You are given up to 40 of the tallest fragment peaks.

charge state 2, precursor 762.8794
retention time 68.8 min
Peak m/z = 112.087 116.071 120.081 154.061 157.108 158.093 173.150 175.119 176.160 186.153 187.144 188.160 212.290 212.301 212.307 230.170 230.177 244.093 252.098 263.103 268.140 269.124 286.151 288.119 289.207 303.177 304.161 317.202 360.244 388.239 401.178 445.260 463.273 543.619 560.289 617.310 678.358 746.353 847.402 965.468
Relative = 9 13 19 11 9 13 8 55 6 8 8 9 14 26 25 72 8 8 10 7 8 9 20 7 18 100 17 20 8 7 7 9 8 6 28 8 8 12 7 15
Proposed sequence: (+229.16)-SAGN(+0.98)GETLFDQR, 0.99
PTMs: a TMT 6/10/11-plex tag on the N-terminus and deamidation on N4
Chemical formula: C61[13C]4H102N17[15N]O24
Precursor error: +1.5 ppm
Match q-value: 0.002
Taxon: Drosophila melanogaster
Precursor neutral mass: 1523.744 Da
Stretches of unproven order: L8-D10
Annotated peaks:
mz,ion
175.12,y1 +R
303.18,y2 +Q
678.36,y5 +LFD
965.47,y8 +GET
317.20,b1 +(+229.16)-S
388.24,b2 +A
445.26,b3 +G
560.29,b4 +N(+0.98)
617.31,b5 +G
746.35,b6 +E
847.40,b7 +T
157.11,y1-H2O
158.09,y1-NH3
286.15,y2-NH3
401.18,y3-NH3
289.21,a1
360.24,a2
244.09,internal-DQ
263.10,internal-FD
288.12,internal-GET
112.09,R-NH3 immonium
120.08,F immonium
230.17,intact tag

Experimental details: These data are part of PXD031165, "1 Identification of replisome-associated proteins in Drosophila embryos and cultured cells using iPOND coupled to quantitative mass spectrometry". Derived from Drosophila melanogaster. The sample: material: whole embryos; time: 3-5 h after egg laying (post-MZT); extract: iPOND streptavidin pull-down of EdU-labelled nascent chromatin; multiplexed conditions: EdU pulse and thymidine chase replicates. The digestion used trypsin. Peptide fragmentation: HCD.